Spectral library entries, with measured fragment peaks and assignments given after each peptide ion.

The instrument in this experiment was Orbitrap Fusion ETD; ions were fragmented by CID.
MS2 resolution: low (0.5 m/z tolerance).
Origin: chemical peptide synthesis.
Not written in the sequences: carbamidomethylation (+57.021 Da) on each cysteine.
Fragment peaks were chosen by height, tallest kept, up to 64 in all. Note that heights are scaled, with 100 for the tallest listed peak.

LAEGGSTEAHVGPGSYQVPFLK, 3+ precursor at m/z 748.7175
504.38:16 = y4
568.42:12 = y10^2
596.95:7 = y11^2
603.39:7 = y5
618.44:7
667.03:7
669.25:8
672.71:10
673.65:6
675.61:12
681.62:13
682.50:9
683.36:7
685.48:7
687.43:18
700.09:6
705.20:6
709.47:6
711.25:18 = y21^3
713.38:7
714.47:7
715.66:10
716.75:10
720.58:14
721.53:7
726.15:7
727.12:14
730.35:18
731.33:33 = y6
732.34:13 = y6 isotope
736.51:8
737.22:20
739.93:40
769.95:9
779.99:6
815.01:8 = y15^2
844.11:7
865.66:20 = y16^2
870.75:7
871.38:7
879.71:13
908.73:10
909.60:11
937.65:22 = y18^2
944.13:15
957.28:9
966.18:77 = y19^2
967.02:17
968.00:7
985.79:7
986.56:6
999.68:7
1008.26:31
1009.20:16
1010.12:7
1021.75:20
1030.74:100 = y20^2
1031.49:24
1041.62:8
1042.48:9
1043.54:6
1066.25:16 = y21^2
1135.61:8 = y10
1192.63:6 = y11
Certainty: 99%